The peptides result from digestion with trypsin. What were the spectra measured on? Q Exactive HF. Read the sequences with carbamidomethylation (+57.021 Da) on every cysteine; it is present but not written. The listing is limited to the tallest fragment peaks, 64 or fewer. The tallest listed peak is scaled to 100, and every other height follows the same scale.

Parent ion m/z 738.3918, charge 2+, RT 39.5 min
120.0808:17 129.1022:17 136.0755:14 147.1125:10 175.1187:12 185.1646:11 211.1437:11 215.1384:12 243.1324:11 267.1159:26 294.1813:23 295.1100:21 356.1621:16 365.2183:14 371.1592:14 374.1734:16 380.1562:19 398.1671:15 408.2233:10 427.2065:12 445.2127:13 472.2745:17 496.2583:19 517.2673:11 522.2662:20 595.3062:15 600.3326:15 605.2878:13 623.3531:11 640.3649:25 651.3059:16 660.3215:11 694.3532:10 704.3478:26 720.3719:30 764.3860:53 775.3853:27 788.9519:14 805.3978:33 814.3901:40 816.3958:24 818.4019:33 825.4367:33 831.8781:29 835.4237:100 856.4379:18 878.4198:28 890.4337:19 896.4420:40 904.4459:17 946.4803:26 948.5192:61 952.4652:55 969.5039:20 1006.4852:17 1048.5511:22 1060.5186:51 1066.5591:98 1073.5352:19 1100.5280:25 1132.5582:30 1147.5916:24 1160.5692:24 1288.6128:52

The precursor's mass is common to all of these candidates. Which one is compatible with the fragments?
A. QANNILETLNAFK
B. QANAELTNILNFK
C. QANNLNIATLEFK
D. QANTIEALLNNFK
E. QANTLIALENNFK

Candidate E. The number of matched b and y ions is 3 for A, 3 for B, 2 for C, 5 for D and 8 for E.

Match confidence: near certain
Fragment annotation: 147.1125 is y1, 294.1813 is y2, 408.2233 is y3, 522.2662 is y4, 651.3059 is y5, 764.3860 is y6, 835.4237 is y7, 948.5192 is y8, 129.1022 is y1-18, 818.4019 is y7-17, 398.1671 is b4-17, 623.3531 is b6-18, 120.0808 is Imm-F